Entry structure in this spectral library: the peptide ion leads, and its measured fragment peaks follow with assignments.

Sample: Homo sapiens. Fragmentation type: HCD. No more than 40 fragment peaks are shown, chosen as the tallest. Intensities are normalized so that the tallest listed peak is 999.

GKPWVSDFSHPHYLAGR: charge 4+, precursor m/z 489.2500
110.0716	252	Imm-H
120.0809	165	Imm-F
125.0710	178	?
129.1023	904	?
130.0651	74	?
136.0756	191	Imm-Y
159.0915	128	Imm-W
169.0970	79	b2-NH3
175.1190	70	y1
186.1237	224	b2
225.0980	96	int. SH
235.1197	185	int. HP
256.1441	359	int. PW-CO
258.1600	112	?
284.1392	506	int. PW
286.1525	61	y3-NH3
303.1772	286	y3
358.6952	96	y6²⁺
383.2073	100	int. PWV
407.2214	205	y7²⁺
416.2613	240	y4
443.2194	104	?
452.2299	67	b4-NH3
466.7462	83	?
469.2553	67	b4
475.7513	82	y8²⁺
519.2673	93	y9²⁺
546.2300	91	?
574.2263	73	?
579.3248	275	y5
585.2658	75	int. PWVSD
590.2899	74	y15³⁺
592.8014	160	y10²⁺
595.7726	66	?
650.3145	138	y11²⁺
693.8304	486	y12²⁺
716.3837	143	y6
743.3647	341	y13²⁺
813.4358	999	y7
836.4047	122	y14²⁺
P(correct): 99%

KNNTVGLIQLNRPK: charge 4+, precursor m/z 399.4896
129.1021	617	y1-H2O
130.0861	443	y1-NH3
143.1176	454	int. GL-CO
147.1125	589	y1
171.1123	178	int. GL
189.5918	158	?
212.1023	144	?
215.6237	157	?
220.6157	178	b4-H2O²⁺
226.1178	147	b2-NH3
229.1288	159	?
242.1489	369	int. IQ
243.1451	149	b2
244.1656	176	y2
284.1961	172	int. GLI
340.1604	150	b3-NH3
369.2237	280	?
369.7174	338	y6-NH3²⁺
384.2327	145	int. LNR
391.7649	253	?
406.1711	210	?
423.1973	325	?
424.1820	244	?
434.7710	360	y7²⁺
440.2244	748	b4-H2O
440.2958	207	?
441.2119	324	b4-NH3
458.2349	572	b4
499.2972	168	?
514.3087	570	y4
519.8235	473	y9²⁺
523.3340	435	?
541.3447	769	?
610.3955	145	?
626.4343	794	?
627.3928	999	y5
654.4282	643	?
738.4260	386	y6-NH3
755.4507	683	y6
868.5350	181	y7
P(correct): 99%

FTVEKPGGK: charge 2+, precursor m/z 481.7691
101.0716	132	?
102.0555	47	Imm-E
103.0547	55	?
110.0719	251	?
120.0813	999	Imm-F
129.0664	49	?
129.1026	312	y1-H2O
130.0866	113	y1-NH3
136.0760	196	?
147.0769	79	?
147.1133	148	y1
173.1290	115	int. TV-CO
175.1193	177	?
176.1074	319	?
201.1237	99	int. TV
219.1497	148	?
221.1288	365	a2
222.4553	119	?
231.1131	102	b2-H2O
240.1346	50	?
249.1237	202	b2
251.1508	47	?
272.1723	52	?
316.6672	48	?
330.6651	105	?
357.7115	61	y7²⁺
358.2093	549	y4
408.2347	109	y8²⁺
420.2283	58	?
486.3038	175	y5
498.8359	61	?
523.2629	63	?
545.2701	67	?
597.3378	67	y6-H2O
615.3469	267	y6
646.3140	51	?
661.3732	122	?
714.4155	501	y7
716.2524	162	?
815.4636	197	y8
P(correct): 99%